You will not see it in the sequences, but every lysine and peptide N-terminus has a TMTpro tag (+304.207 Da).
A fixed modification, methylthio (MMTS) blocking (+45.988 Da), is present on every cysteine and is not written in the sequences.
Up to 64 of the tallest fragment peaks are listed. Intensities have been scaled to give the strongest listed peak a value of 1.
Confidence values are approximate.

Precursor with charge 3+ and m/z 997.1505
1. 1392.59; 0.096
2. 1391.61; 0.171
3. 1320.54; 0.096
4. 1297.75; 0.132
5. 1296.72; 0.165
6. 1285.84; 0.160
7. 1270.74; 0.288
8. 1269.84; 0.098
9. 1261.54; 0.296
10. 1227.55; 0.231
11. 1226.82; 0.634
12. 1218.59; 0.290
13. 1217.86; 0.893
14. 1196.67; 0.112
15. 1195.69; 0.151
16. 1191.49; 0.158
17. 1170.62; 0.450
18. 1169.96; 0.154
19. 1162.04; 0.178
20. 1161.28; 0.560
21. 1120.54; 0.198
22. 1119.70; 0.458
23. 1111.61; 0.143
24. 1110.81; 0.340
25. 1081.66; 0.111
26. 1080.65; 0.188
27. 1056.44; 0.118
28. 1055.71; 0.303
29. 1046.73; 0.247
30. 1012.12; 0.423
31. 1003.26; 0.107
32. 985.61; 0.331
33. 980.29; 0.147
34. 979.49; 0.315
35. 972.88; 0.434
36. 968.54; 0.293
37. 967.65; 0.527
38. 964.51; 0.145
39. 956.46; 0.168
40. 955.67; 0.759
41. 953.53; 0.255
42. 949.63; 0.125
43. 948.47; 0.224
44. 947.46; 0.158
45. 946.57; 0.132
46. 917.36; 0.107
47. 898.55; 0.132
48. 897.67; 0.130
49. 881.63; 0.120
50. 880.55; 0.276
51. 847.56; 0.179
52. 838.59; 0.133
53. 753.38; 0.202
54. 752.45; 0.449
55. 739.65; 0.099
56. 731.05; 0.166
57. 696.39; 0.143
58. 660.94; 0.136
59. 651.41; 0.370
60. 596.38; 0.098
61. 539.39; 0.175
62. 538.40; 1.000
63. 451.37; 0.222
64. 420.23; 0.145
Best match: DSHSSEEDEASSQTDLSQTISK
Assignment confidence: firm
Formula: C109[13C]14H199N29[15N]4O52; Calculated monoisotopic mass: 2988.4293 Da; Matched intensity: 57%; Bond coverage: 14 of 21; Protein's organism: Homo sapiens; Observed mass: 2988.430 Da
Fragment ions: b1 at 420.23, y1 at 451.37, y2 at 538.40, y2 iso1 at 539.39, b8++ at 596.38, y3 at 651.41, b9++ at 660.94, b10++ at 696.39, b11-H2O++ at 731.05, y4 at 752.45, y4 iso1 at 753.38, b13-H2O++ at 838.59, b13++ at 847.56, y5 at 880.55, y5 iso1 at 881.63, b15-H2O++ at 946.57, b6 at 947.46, b15++ at 955.67, y6 at 967.65, y6 iso1 at 968.54, b16++ at 1012.12, b17++ at 1055.71, y7 at 1080.65, y7 iso1 at 1081.66, b18++ at 1119.70, b19++ at 1169.96, b8 at 1191.49, y8 at 1195.69, y8 iso1 at 1196.67, b20++ at 1226.82, y21++ at 1285.84, y9 at 1296.72, y9 iso1 at 1297.75, b9 at 1320.54, b10 at 1391.61, b10 iso1 at 1392.59

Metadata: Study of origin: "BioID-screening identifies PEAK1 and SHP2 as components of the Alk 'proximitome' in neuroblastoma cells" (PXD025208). The sample material stems from Homo sapiens. The sample: strain: neuroblastoma cell line expressing inducible ALK-BirA*; material: cells; extract: streptavidin pull-down of biotinylated proteins. The proteins underwent trypsin digestion. Acquisition: CID on Orbitrap Fusion Lumos. Low-resolution MS/MS; allow 0.5 m/z on fragment masses.